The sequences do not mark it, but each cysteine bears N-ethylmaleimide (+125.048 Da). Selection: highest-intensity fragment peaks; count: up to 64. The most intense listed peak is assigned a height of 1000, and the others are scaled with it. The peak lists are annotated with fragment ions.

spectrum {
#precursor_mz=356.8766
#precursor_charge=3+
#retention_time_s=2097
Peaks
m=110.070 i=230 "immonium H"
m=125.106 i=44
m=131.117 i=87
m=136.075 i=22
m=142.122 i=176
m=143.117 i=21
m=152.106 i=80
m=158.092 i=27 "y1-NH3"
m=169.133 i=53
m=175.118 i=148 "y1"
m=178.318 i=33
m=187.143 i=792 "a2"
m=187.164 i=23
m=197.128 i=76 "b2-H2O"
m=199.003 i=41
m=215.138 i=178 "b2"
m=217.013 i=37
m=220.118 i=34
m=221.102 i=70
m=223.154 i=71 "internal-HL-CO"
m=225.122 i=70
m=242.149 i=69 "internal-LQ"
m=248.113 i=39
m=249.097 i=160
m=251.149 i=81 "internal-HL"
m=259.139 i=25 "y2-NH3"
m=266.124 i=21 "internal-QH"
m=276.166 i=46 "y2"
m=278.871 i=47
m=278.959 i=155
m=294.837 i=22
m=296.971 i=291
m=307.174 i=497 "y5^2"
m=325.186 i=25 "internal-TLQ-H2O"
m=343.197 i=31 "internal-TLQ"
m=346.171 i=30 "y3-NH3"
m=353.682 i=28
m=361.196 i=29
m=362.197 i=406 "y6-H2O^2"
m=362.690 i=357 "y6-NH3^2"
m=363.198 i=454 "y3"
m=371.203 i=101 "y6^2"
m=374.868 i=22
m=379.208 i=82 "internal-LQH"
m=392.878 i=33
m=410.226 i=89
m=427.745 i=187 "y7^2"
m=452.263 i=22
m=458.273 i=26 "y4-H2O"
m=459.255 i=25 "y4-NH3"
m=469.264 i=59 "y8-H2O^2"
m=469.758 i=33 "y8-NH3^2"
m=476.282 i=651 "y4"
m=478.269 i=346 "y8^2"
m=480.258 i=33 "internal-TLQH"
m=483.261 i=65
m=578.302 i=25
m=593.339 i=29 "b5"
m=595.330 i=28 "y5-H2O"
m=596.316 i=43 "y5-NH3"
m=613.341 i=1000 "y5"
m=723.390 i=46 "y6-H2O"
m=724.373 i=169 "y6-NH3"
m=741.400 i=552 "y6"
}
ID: LTLQHLSTR [99%]
PTMs: none; Elemental formula: C46H81N15O14; Mass error: -0.7 ppm; Backbone bonds with an ion: 8 of 8; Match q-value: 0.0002; Order not fixed by the main ion series: none

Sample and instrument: The study covers Yarrowia lipolytica and Rhodotorula toruloides. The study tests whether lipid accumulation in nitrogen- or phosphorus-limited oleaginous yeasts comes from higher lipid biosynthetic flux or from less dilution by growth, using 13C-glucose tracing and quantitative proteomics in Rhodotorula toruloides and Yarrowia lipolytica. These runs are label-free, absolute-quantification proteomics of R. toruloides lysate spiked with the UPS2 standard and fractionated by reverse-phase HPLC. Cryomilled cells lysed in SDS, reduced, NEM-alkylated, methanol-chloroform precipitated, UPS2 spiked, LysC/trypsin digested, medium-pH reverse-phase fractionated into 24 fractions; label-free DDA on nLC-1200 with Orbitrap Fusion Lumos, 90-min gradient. Conditions of this sample: strain: IFO0880; material: cells; method: label-free data-dependent acquisition, Orbitrap Fusion Lumos. Digestion enzyme: trypsin. Peptides were fragmented with HCD.